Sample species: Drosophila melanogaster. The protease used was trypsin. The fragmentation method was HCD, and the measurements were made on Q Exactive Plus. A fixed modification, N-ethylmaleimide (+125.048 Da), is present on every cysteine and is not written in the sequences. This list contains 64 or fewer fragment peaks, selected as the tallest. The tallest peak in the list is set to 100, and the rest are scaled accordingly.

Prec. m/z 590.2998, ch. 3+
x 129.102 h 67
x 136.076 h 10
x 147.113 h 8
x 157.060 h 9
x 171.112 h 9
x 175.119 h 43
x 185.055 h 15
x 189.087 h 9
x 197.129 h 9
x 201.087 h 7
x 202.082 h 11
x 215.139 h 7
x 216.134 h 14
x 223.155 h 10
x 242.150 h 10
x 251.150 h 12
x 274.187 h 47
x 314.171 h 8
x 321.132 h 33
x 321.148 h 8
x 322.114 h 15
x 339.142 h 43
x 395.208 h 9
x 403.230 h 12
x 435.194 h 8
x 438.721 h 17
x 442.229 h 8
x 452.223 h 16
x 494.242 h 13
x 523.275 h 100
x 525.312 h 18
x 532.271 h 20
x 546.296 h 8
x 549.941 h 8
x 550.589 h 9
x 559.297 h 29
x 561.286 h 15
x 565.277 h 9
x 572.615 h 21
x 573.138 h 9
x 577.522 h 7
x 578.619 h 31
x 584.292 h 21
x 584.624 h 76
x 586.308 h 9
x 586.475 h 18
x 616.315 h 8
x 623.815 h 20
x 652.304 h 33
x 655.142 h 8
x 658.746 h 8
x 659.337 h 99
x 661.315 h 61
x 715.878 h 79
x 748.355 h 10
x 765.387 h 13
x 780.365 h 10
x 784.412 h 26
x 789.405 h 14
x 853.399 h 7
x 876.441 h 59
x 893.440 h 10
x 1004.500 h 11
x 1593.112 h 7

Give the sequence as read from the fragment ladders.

In neutral form, the 3+ precursor at m/z 590.2998 has a mass of 1767.878 Da.

y series (read from the C-terminus; start 19.018, water plus a proton):
y1 175.119: +156.101 = R
y2 274.187: +99.068 = V
y3 403.230: +129.043 = E
y4 532.271: +129.041 = E
y5 661.315: +129.044 = E
y6 789.405: +128.090 = K
y7 876.441: +87.036 = S
y8 1004.500: +128.059 = Q
Mass difference, last y ion to MH+: 764.38 = residues left unassigned

Take a proton (1.007) as the start and read the b series from the N-terminus:
b2 202.082: +201.075 = a gap that could be N + S
b3 339.142: +137.060 = H
b4 452.223: +113.081 = L/I
b6 652.304: +200.081 = a gap that could be A + E
b7 765.387: +113.083 = L/I
b8 893.440: +128.053 = Q

Sequence with mass gaps: {201.075}HL{200.081}LQSKEEEVR. Any L could be I.

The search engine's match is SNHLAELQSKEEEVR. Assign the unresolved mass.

201.075 Da is SN, whose residues add up to 201.075.
200.081 Da is AE, whose residues add up to 200.080.
Whole peptide: calculated 1767.875 Da, measured 1767.878.

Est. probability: 99%
Peak identities: 175.119 = y(1); 185.055 = b(2)-NH3; 201.087 = int AE; 202.082 = b(2); 216.134 = int SK; 223.155 = int HL-CO; 242.150 = int LQ; 251.150 = int HL; 274.187 = y(2); 314.171 = int LAE; 321.132 = b(3)-H2O; 322.114 = b(3)-NH3; 339.142 = b(3); 395.208 = y(6)²⁺; 403.230 = y(3); 435.194 = b(4)-NH3; 438.721 = y(7)²⁺; 442.229 = int AELQ; 452.223 = b(4); 494.242 = y(8)-NH3²⁺; 523.275 = y(13)³⁺; 532.271 = y(4); 559.297 = y(9)²⁺; 561.286 = y(14)³⁺; 584.292 = precursor-H2O³⁺; 584.624 = precursor-NH3³⁺; 623.815 = y(10)²⁺; 652.304 = b(6); 659.337 = y(11)²⁺; 661.315 = y(5); 715.878 = y(12)²⁺; 748.355 = b(13)²⁺; 765.387 = b(7); 784.412 = y(13)²⁺; 789.405 = y(6); 876.441 = y(7); 893.440 = b(8); 1004.500 = y(8)